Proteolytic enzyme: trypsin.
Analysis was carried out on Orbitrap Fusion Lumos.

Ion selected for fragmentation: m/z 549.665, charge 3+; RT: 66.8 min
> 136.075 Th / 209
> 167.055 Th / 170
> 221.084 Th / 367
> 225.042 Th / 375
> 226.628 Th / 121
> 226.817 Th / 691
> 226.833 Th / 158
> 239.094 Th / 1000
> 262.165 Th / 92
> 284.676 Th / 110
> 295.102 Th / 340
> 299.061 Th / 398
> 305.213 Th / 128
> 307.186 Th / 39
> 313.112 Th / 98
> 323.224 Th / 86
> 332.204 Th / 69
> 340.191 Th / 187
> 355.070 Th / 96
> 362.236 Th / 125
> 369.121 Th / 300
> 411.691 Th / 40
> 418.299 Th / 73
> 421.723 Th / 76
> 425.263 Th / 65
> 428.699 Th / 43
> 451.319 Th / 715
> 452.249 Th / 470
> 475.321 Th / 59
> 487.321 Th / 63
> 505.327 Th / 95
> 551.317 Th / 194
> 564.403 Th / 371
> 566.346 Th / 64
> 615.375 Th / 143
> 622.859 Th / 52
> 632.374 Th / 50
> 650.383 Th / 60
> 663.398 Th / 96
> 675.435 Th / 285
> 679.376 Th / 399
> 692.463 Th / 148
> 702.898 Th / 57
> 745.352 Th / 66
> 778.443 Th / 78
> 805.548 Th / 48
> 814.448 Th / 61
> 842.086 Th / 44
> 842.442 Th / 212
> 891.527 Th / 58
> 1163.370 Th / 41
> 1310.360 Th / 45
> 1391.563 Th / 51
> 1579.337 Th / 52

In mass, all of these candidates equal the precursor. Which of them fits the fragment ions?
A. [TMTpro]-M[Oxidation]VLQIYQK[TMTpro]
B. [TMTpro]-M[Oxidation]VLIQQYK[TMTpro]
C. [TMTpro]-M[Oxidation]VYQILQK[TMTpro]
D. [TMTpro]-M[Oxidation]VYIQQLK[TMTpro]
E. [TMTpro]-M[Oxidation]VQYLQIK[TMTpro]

Answer E: [TMTpro]-M[Oxidation]VQYLQIK[TMTpro]. Compare the matched b and y ions: 3 for A, 3 for B, 6 for C, 5 for D and 8 for E.

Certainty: 99%
Fragment matches:
imm. Y: 136.075
intact tag: 305.213
y1+: 451.319
b1+: 452.249
b2-CH4SO+: 487.321
b2+: 551.317
y2+: 564.403
b3-CH4SO+: 615.375
y3-NH3+: 675.435
b3+: 679.376
y3+: 692.463
b4-CH4SO+: 778.443
y4+: 805.548
a4+: 814.448
b4+: 842.442
b5-CH4SO+: 891.527